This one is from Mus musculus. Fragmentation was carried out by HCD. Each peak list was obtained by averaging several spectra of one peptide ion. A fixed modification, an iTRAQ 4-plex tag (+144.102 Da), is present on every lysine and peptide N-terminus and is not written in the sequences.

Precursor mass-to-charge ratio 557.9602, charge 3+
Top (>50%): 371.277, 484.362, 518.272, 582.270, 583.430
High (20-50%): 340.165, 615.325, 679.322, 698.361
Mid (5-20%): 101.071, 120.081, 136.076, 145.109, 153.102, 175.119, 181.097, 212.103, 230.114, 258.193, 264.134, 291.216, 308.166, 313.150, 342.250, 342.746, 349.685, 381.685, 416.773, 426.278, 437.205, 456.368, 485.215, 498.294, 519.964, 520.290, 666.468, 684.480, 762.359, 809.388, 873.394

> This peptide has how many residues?
Its length is 12 residues.

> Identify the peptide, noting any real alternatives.
ILIVTQT(ph)PPYM(ox)R
Estimated probability: 99%

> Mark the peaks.
y1 175.119 | y3 485.215 | y4 582.270 | y5 679.322 | y5^2 340.165 | b1 258.193 | b2 371.277 | b3 484.362 | b4 583.430 | b5 684.480 | y4-CH4SO 518.272 | y5-CH4SO 615.325 | y5-CH4SO^2 308.166 | y6-H3PO4 762.359 | y6-H3PO4^2 381.685 | b5-H2O 666.468 | a3 456.368 | int(TQ-H2O) 212.103 | int(TQ) 230.114 | immonium Q 101.071 | immonium Y 136.076 | cleaved tag 145.109

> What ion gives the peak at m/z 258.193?
The ion b1 accounts for m/z 258.193: the first residue (I), charge 1+.

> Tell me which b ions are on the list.
b1, b2, b3, b4 and b5.

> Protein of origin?
La-related protein 1 (Larp1, Q6ZQ58), residues 620 to 631.